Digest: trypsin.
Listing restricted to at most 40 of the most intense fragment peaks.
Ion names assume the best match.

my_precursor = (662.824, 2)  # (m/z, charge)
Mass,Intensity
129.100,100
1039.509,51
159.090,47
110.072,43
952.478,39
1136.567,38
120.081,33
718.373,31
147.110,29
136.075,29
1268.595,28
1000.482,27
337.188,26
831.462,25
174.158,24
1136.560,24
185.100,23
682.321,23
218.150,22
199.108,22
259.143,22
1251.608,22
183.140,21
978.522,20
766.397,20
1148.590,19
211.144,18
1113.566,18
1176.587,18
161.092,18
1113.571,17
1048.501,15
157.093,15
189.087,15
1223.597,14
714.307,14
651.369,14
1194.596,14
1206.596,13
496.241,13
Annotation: y8 1039.509 | W immonium 159.090 | y7 952.478 | y1 147.110 | Y immonium 136.075 | y9 1136.560 | y6 766.397 | a2 161.092 | b2 189.087 | y10 1223.597 | int(PSWDLD) 714.307 | y5 651.369
Possible identities:
1. TSPSWDLDLYK - 99%
Cleavages seen: 7 of 10
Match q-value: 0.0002
Neutral mass: 1323.633 Da
Residues the ladder does not order: L7-Y10